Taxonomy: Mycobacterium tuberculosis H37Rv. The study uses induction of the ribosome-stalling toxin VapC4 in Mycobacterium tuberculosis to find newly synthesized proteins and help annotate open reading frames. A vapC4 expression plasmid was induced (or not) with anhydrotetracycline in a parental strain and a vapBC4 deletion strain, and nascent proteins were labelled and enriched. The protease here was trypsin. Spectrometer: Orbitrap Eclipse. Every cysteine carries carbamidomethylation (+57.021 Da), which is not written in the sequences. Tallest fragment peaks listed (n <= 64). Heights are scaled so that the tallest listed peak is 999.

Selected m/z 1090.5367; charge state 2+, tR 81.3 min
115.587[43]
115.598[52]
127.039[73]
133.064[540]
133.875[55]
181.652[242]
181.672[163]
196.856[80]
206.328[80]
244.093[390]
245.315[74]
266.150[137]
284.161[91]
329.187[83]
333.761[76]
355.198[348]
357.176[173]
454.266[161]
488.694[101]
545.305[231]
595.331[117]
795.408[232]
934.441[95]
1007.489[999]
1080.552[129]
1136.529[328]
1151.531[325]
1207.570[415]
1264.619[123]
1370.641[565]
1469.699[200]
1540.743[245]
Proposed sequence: DAGLPSVAVYAEPDAESPHVR
Estimated probability: 0.99
Runners-up: none
PTMs: none | Intensity explained: 63% | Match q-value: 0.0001 | Protein: Biotin-dependent acyl-coenzyme A carboxylase alpha3 subunit (accA3, P96890) | Residues: 33-53 | Protein's organism: Mycobacterium tuberculosis
Fragment ions:
115.587[43] "?"
115.598[52] "?"
127.039[73] "?"
133.064[540] "?"
133.875[55] "?"
181.652[242] "?"
181.672[163] "?"
196.856[80] "?"
206.328[80] "?"
244.093[390] "b3"
245.315[74] "?"
266.150[137] "int PSV-H2O"
284.161[91] "int PSV"
329.187[83] "?"
333.761[76] "?"
355.198[348] "int GLPS"
357.176[173] "b4"
454.266[161] "int PSVAV"
488.694[101] "?"
545.305[231] "?"
595.331[117] "y5"
795.408[232] "y7"
934.441[95] "?"
1007.489[999] "y9"
1080.552[129] "?"
1136.529[328] "y10"
1151.531[325] "?"
1207.570[415] "y11"
1264.619[123] "?"
1370.641[565] "y12"
1469.699[200] "y13"
1540.743[245] "y14"